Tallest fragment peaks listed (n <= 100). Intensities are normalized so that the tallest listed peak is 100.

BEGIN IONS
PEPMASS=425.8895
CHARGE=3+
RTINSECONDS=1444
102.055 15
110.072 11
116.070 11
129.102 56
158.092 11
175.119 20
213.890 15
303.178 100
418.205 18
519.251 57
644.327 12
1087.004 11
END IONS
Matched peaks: 102.055 = immonium E | 158.092 = y1-NH3 | 175.119 = y1 | 303.178 = y3 | 418.205 = y4 | 519.251 = y5 | 644.327 = b6
Possible sequences:
1. VKADTEITDGAR, 0.90
Elemental formula: C52H90N16O21; Precursor error: +0.0 ppm; Matched intensity: 69%; Cleavages seen: 5 of 11; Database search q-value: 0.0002

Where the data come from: The sample is from Microbacterium sp. LEw-1055. Conditions of this sample: strain: Viu22. Digestion was done with trypsin. Spectra from Q Exactive HF.